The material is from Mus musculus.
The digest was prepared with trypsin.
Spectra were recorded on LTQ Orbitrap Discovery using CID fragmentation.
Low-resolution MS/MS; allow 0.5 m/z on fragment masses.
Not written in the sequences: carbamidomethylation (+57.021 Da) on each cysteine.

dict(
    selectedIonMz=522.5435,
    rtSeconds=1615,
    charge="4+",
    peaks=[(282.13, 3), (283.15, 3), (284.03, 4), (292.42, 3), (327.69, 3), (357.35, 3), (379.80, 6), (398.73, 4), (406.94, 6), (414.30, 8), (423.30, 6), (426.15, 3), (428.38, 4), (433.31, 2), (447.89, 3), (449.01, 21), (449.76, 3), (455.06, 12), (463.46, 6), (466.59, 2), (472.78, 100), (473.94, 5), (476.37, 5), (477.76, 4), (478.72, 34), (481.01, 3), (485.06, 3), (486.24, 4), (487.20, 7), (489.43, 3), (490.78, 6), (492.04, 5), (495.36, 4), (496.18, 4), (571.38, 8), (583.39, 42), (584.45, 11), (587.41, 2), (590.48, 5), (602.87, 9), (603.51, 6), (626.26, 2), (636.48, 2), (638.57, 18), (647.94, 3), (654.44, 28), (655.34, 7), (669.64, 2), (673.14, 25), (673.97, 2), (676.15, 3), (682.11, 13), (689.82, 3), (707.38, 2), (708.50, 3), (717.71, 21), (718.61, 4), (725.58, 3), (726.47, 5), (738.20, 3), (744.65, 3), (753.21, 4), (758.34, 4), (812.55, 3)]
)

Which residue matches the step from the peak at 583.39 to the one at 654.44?
That is a gap of 71.05, so it matches alanine (A) (residue mass 71.04).

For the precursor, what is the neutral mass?
A neutral mass of 2086.145 Da follows from (m/z − 1.00728) × 4.

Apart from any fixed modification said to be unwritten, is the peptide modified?
No, nothing to report.

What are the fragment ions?
y3 357.35 | y4 486.24 | y5 583.39 | y6 654.44 | y7 725.58 | y8 812.55 | b7 726.47 | b13++ 602.87 | b14++ 638.57 | b15++ 682.11 | b15+++ 455.06 | b16++ 717.71 | b16+++ 478.72 | b15-H2O++ or y15-NH3++ 673.14 | y5 iso1 584.45

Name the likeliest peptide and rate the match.
1. KETAKPAAAPAPAASAAPEPLK | firm

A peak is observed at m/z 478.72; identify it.
m/z 478.72 is identified as b16+++, representing the first 16 residues (KETAKPAAAPAPAASA), charge 3+.